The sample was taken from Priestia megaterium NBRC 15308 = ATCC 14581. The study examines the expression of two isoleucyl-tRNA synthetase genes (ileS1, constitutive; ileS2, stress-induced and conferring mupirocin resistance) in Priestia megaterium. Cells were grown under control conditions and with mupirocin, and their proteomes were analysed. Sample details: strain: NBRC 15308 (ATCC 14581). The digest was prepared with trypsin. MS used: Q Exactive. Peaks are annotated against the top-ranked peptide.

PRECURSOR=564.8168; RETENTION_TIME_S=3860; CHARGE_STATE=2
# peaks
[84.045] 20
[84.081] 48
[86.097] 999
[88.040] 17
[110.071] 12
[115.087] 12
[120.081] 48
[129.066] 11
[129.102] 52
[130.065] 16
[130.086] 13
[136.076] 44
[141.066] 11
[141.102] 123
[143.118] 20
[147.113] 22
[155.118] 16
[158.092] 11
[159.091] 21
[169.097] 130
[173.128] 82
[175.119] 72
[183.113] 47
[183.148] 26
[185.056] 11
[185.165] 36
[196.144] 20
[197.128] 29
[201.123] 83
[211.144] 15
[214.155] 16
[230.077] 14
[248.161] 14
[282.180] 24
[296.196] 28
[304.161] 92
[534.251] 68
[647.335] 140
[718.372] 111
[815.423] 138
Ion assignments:
mz,ion
175.119,y1
304.161,y2
534.251,y4
647.335,y5
718.372,y6
815.423,y7
201.123,b2
158.092,y1-NH3
183.113,b2-H2O
296.196,b3-H2O
173.128,a2
141.102,internal PA-CO
169.097,internal PA
183.148,internal IP-CO
211.144,internal IP
282.180,internal IPA
84.045,imm(E-H2O)
86.097,imm(L/I)
First choice: LSIPALTEER
Est. probability: 0.99
Monoisotopic mass: 1127.6186 Da
Precursor error: +0.4 ppm
Bond coverage: 7 of 9
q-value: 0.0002
Residues whose order the peaks leave open: L1-S2, T7-E8